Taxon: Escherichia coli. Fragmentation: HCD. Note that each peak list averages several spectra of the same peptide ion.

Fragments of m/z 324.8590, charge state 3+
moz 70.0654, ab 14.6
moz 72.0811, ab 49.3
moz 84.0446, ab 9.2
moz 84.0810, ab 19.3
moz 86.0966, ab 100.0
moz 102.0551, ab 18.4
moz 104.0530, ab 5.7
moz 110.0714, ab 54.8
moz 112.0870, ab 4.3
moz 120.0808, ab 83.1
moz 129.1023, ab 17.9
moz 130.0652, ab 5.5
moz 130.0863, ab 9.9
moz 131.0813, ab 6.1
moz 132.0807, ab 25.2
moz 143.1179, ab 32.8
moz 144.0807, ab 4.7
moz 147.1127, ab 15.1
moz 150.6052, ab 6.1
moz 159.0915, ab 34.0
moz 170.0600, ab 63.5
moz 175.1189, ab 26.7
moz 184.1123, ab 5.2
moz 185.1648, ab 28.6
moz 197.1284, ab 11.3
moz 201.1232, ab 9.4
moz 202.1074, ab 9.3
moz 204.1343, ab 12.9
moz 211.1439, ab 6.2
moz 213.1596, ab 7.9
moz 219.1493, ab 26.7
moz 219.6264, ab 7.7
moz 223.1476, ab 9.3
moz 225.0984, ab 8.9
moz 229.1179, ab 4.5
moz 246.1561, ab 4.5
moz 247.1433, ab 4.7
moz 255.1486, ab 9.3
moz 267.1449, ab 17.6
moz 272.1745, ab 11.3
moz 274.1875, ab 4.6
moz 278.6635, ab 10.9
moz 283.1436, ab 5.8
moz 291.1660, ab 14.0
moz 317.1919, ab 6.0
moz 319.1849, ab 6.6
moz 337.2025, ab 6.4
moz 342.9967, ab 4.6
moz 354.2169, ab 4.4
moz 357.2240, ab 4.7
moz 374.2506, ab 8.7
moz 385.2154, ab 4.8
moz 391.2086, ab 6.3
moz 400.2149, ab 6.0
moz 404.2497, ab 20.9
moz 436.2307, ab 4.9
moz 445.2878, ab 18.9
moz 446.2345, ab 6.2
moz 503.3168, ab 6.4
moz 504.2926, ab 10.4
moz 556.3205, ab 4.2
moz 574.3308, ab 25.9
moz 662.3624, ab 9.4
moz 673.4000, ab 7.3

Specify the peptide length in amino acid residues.
A total of 8 residues.

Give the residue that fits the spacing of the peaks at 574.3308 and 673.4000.
The distance between the peaks is 99.0692, which fits the residue mass of valine (V), 99.0684.

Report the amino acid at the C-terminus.
Lysine (K)

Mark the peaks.
86.0966 (imm. L/I), 72.0811 (imm. V), 159.0915 (imm. W), 574.3308 (y5), 84.0810 (imm. K-NH3), 445.2878 (y4), 102.0551 (imm. E), 129.1023 (y1-H2O), 147.1127 (y1), 272.1745 (a2), 278.6635 (y5-H2O++), 130.0863 (y1-NH3), 223.1476 (y4++), 84.0446 (imm. E-H2O), 374.2506 (y3), 673.4000 (y6), 319.1849 (p-NH3+++), 337.2025 (y6++), 357.2240 (y3-NH3), 112.0870 (imm. R-NH3), 556.3205 (y5-H2O)

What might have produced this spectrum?
WIVEAARK (very strong, 99%)

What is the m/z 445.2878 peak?
m/z 445.2878 is assigned as y4, that is, the last 4 residues (AARK), charge 1+.

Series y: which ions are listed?
y1, y3, y4, y5 and y6.